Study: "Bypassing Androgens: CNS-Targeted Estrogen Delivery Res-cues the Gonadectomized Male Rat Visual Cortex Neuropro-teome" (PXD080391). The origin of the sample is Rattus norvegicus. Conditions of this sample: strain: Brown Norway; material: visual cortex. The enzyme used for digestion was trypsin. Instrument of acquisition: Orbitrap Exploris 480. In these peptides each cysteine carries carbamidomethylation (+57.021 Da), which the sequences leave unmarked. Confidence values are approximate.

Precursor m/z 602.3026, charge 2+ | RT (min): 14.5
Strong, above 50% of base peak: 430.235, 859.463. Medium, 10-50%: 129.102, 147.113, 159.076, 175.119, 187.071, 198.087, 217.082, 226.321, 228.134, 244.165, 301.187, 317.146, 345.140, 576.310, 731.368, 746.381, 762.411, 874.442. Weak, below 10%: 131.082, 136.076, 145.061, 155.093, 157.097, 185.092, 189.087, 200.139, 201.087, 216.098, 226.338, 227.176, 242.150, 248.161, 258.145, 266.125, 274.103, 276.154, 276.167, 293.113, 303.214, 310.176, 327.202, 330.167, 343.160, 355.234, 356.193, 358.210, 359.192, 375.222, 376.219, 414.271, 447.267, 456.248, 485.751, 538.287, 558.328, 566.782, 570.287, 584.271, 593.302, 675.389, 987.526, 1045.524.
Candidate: ASGEPSVESGRK
Confidence in the match: firm, 99%
Chemical formula: C48H82N16O20
Calculated mass: 1202.5891 Da
Precursor error: +1.3 ppm
Intensity explained: 60%
Taxon: Rattus norvegicus
Neutral mass: 1202.591 Da
Order taken from the database: S6-V7, S9-G10
Interpreted peaks: 859.463 is y8; 430.235 is y8++; 129.102 is y1-H2O; 198.087 is b3-H2O; 762.411 is y7; 159.076 is b2; 187.071 is internal GE; 576.310 is y5; 147.113 is y1; 317.146 is a4; 217.082 is internal ES; 345.140 is b4; 447.267 is y4; 274.103 is internal SGE; 216.098 is b3; 185.092 is internal PS; 1045.524 is y10; 131.082 is a2; 189.087 is internal ES-CO; 485.751 is y9-H2O++; 157.097 is internal PS-CO; 566.782 is y11++; 145.061 is internal SG; 303.214 is y2; 593.302 is parent-H2O++